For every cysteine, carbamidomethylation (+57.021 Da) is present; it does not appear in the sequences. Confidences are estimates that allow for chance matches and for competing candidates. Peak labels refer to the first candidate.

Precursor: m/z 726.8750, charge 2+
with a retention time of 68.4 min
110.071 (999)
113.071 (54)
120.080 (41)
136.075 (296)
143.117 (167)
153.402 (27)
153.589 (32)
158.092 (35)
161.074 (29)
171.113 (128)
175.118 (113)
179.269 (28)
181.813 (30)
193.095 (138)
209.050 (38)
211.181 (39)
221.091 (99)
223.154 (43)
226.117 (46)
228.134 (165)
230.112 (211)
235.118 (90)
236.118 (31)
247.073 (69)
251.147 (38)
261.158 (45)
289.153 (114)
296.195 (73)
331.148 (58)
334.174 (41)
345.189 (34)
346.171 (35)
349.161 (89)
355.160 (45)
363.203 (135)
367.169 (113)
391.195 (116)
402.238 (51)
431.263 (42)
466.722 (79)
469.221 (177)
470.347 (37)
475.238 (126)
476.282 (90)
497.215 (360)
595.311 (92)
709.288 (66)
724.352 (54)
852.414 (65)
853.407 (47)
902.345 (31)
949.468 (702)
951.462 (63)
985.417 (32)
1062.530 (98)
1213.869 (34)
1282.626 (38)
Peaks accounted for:
mz,ion
175.118,y1
595.311,y5
724.352,y6
852.414,y7
949.468,y8
475.238,y8++
1062.530,y9
1282.626,y11
171.113,b2
228.134,b3
391.195,b4
158.092,y1-NH3
466.722,y8-NH3++
143.117,a2
363.203,a4
334.174,internal IGY
355.160,internal PQE
120.080,Imm-F
136.075,Imm-Y
Possible sequences:
1. GIGYLPQESSVFR [0.99]
Mods: none; Molecular formula: C66H101N17O20; Calculated mass: 1451.7409 Da; Mass error: -3.7 ppm; Explained intensity: 41%; Cleavages seen: 8 of 12; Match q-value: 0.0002; Species: Nitrospira moscoviensis; Precursor neutral mass: 1451.735 Da; Order not fixed by the main ion series: G1-I2, S9-F12

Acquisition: The sample material stems from Nitrospira moscoviensis. Recorded for this sample: run type: fraction series; strain: M-1; genome: NZ_CP011801.1; material: cells; medium: NOB mineral salts medium with nitrite; setting: membrane bioreactor, steady state; extract: soluble protein fraction, high pH reversed-phase fractionated; fraction: high pH fraction 5. Proteins were digested with trypsin. Spectra were acquired on Q Exactive.